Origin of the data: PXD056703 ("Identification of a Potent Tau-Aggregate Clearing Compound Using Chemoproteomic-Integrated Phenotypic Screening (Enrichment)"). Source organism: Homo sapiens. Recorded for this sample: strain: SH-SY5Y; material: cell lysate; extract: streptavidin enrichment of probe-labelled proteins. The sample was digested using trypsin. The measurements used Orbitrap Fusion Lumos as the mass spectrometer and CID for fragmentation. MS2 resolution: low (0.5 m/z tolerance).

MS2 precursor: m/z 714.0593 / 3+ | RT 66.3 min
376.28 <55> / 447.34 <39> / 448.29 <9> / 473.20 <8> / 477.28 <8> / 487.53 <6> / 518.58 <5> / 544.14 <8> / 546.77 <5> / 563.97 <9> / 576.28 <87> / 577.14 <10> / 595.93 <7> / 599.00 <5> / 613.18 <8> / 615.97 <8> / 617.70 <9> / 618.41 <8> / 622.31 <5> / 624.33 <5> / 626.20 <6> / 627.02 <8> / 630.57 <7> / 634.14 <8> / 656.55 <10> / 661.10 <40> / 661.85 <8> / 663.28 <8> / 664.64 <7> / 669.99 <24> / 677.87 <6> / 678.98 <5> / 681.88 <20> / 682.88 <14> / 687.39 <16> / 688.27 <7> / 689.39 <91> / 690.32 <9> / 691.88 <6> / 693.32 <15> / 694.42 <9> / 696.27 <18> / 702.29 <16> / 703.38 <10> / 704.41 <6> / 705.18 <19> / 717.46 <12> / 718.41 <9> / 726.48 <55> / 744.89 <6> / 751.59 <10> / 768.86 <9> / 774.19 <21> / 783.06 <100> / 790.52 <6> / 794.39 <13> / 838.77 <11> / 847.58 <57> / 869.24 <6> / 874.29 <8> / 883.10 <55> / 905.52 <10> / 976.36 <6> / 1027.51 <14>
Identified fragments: y1+ (376.28) | y2+ (447.34) | y3+ (576.28) | y4+ (689.39) | y9++ (618.41) | b8+ (905.52) | b12++ (669.99) | b13++ (726.48) | b14++ (783.06) | b15++ (847.58) | b16++ (883.10) | b13-H2O++ (717.46) | y2+ isotope (448.29) | y3+ isotope (577.14) | y4+ isotope (690.32)
Top candidate: ILEAHQNVAQM[Oxidation]SLIEAK[TMT6plex]
Match confidence: 0.99
Next best: none close
Modifications: oxidation on M11 and a TMT 6/10/11-plex tag on K17
Chemical formula: C90[13C]4H159N24[15N]O29S
Calculated monoisotopic mass: 2139.1561 Da
Error: -0.0 ppm
Bonds covered: 6 of 16
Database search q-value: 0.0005
From protein: Fermitin family homolog 2 (FERMT2, Q96AC1)
Protein positions: 539-555
Species: Homo sapiens
Precursor neutral mass: 2139.156 Da
Order not shown by the fragments: I1-V8, A9-S12